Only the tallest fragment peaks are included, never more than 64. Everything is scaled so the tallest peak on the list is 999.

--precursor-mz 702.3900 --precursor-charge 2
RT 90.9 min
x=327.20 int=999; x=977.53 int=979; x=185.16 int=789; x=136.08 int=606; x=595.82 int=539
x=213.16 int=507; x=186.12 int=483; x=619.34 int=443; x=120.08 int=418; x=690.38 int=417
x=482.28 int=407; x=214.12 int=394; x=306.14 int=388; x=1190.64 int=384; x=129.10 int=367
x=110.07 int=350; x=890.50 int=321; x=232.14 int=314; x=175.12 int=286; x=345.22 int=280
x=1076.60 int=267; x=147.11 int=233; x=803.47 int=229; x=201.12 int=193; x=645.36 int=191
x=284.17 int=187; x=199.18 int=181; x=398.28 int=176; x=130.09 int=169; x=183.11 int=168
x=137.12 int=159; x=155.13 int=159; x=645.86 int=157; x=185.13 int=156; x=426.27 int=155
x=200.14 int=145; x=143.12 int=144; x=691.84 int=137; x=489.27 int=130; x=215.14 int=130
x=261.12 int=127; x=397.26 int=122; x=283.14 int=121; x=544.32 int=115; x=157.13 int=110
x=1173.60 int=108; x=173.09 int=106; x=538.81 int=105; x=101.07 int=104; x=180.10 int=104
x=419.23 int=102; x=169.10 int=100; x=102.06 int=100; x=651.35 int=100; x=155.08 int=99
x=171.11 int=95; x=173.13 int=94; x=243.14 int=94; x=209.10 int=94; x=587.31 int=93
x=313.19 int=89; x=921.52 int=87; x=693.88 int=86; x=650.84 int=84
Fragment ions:
  175.12 y1 +R
  232.14 y2 +G
  345.22 y3 +L
  482.28 y4 +H
  619.34 y5 +H
  690.38 y6 +A
  803.47 y7 +L
  890.50 y8 +S
  977.53 y9 +S
  489.27 y9²⁺
  1076.60 y10 +V
  538.81 y10²⁺
  1190.64 y11 +N
  595.82 y11²⁺
  645.36 y12²⁺ +V
  213.16 b2 +IV
  327.20 b3 +N
  426.27 b4 +V
  921.52 b9
  587.31 y11-NH3²⁺
  185.16 a2
  398.28 a4
  143.12 internal LG-CO
  157.13 internal LA-CO
  171.11 internal LG
  173.13 internal SL-CO
  183.11 internal SL-H2O
  185.13 internal LA
  186.12 internal VN-CO
  201.12 internal SL
  209.10 internal AH
  214.12 internal VN
  313.19 internal VNV
  110.07 imm(H)
Best candidate: IVNVSSLAHHLGR with an M+1 precursor
How sure: 90%
Chemical formula: C61H103N21O17 | Bond coverage: 12 of 12 | Organism: Homo sapiens | Observed mass: 1402.765 Da (M+1 peak) | Residues whose order the peaks leave open: none

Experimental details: The biological source of the sample is Homo sapiens. Proteins were digested with trypsin. MS2 fragmentation method: HCD.